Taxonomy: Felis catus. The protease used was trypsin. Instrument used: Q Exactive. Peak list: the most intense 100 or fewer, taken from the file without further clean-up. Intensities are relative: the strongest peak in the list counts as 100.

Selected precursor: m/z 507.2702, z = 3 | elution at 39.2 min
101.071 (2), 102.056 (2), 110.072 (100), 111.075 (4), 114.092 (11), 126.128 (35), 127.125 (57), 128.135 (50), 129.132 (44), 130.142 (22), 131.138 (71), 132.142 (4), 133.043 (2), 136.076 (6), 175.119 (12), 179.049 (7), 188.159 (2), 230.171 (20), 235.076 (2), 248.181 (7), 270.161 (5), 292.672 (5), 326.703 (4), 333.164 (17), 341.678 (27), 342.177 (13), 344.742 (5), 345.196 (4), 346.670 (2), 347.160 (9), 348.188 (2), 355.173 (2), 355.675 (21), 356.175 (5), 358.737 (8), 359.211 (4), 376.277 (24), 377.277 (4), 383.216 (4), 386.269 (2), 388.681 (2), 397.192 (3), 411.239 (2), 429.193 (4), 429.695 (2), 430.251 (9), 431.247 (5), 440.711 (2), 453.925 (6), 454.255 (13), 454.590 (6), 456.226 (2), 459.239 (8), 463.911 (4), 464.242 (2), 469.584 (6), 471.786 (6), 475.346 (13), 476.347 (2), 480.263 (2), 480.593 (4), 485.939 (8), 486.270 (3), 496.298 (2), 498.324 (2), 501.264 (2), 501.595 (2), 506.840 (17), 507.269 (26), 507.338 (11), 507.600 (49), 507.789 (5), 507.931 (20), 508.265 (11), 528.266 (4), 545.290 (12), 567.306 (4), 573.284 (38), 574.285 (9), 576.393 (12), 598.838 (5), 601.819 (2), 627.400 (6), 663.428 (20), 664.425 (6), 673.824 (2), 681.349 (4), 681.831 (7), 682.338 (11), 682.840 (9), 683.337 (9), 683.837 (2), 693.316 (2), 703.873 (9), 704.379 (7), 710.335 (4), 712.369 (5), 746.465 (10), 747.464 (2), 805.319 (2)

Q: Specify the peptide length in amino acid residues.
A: It contains 9 residues.

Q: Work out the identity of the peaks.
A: {"110.072": "immonium H", "131.138": "tag reporter", "127.125": "tag reporter", "128.135": "tag reporter", "129.132": "tag reporter", "573.284": "b3", "126.128": "tag reporter", "507.269": "precursor^3", "376.277": "y1", "130.142": "tag reporter", "355.675": "b4^2", "230.171": "cleaved tag", "663.428": "y4", "475.346": "y2", "545.290": "a3", "576.393": "y3", "746.465": "y5-CH4SO", "347.160": "b4-NH3^2", "574.285": "b3 M+1", "459.239": "b2", "485.939": "precursor-CH4SO^3", "356.175": "b4^2 M+1", "431.247": "a2", "345.196": "b1", "111.075": "immonium H M+1", "710.335": "b4", "132.142": "tag reporter M+1", "429.193": "b5^2", "377.277": "y1 M+1", "486.270": "precursor-CH4SO^3 M+1", "476.347": "y2 M+1", "693.316": "b4-NH3", "429.695": "b5^2 M+1", "235.076": "internal M(ox)S", "747.464": "y5-CH4SO M+1", "346.670": "b4-H2O^2", "501.595": "precursor-NH3^3", "501.264": "precursor-H2O^3"}

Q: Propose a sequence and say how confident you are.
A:
1. (tmt)-DNNHM(ox)STVK(tmt): 99%

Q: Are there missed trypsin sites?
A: No.